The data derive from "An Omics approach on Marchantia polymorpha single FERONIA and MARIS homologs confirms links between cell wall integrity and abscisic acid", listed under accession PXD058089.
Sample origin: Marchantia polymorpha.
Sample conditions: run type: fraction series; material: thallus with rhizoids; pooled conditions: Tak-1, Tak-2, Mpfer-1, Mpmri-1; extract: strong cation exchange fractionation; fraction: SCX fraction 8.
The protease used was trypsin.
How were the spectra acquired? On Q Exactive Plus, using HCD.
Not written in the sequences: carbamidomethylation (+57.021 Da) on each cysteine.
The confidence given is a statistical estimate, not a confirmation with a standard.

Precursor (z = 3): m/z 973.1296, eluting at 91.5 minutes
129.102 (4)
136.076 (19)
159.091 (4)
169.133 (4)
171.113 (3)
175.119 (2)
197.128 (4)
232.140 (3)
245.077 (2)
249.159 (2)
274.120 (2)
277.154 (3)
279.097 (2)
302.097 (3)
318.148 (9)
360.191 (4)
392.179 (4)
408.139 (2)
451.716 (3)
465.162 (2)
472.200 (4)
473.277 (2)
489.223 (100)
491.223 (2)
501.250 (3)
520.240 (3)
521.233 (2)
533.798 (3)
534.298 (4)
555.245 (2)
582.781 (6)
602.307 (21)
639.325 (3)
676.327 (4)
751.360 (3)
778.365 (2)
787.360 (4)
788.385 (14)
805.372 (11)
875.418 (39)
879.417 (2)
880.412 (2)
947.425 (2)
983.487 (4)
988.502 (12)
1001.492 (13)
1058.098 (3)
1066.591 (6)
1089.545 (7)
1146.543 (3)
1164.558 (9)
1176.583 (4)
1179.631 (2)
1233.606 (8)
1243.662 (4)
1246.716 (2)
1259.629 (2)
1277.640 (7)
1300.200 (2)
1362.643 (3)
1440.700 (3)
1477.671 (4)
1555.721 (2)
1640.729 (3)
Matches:
1) EGVKDFEPVYLYDEGSTISWIPCGR - 99%
Mods: only the fixed ones
Theoretical neutral mass: 2916.3640 Da
Protein match: Phosphoribulokinase (AXG93_4225s1160, A0A176WTE0)
Protein positions: 309-333
Peak annotations:
- 175.119: y1
- 232.140: y2
- 489.223: y4
- 602.307: y5
- 788.385: y6
- 875.418: y7
- 988.502: y8
- 1089.545: y9
- 1176.583: y10
- 1233.606: y11
- 1362.643: y12
- 1477.671: y13
- 1640.729: y14
- 676.327: b6
- 805.372: b7
- 451.716: b8 2+
- 1001.492: b9
- 501.250: b9 2+
- 1164.558: b10
- 582.781: b10 2+
- 1277.640: b11
- 639.325: b11 2+
- 1440.700: b12
- 1555.721: b13
- 778.365: b13 2+
- 472.200: y4-NH3
- 787.360: b7-H2O
- 983.487: b9-H2O
- 1146.543: b10-H2O
- 1259.629: b11-H2O
- 169.133: internal PV-CO
- 197.128: internal PV
- 245.077: internal DE
- 249.159: internal YL-CO
- 274.120: internal SW
- 277.154: internal YL
- 279.097: internal YD
- 302.097: internal DEG
- 360.191: internal PVY
- 392.179: internal LYD
- 408.139: internal YDE
- 465.162: internal YDEG
- 473.277: internal PVYL
- 520.240: internal KDFE
- 555.245: internal YLYD
- 751.360: internal PVYLYD
- 136.076: Imm-Y
- 159.091: Imm-W